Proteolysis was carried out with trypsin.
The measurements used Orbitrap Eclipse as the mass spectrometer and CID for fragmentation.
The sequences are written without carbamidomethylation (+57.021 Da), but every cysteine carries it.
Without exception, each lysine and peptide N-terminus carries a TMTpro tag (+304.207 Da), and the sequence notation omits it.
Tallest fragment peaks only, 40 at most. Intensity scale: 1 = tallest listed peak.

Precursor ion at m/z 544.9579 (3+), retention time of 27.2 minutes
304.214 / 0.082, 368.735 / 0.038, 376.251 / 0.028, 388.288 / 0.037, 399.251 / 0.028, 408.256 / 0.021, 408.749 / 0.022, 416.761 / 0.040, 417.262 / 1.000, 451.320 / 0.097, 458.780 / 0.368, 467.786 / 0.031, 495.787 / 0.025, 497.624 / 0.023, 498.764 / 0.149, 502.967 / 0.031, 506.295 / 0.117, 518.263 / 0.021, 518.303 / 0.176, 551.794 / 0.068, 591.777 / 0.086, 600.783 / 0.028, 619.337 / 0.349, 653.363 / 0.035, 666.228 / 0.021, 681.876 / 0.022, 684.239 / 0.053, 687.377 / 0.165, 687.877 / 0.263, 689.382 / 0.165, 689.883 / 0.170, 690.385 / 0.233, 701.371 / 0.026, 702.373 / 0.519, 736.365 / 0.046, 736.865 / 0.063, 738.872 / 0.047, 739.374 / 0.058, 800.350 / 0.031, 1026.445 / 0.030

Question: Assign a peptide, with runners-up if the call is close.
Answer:
1) AAGDT[Phospho]PERK - 99%

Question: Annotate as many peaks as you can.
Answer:
304.214 → y2^2
368.735 → y3^2
376.251 → b1
408.256 → y4-18^2
408.749 → y4-17^2
417.262 → y4^2
451.320 → y1
458.780 → y5-98^2
498.764 → y5-18^2
591.777 → b8^2
619.337 → b4
702.373 → b5-98
800.350 → b5
1026.445 → b7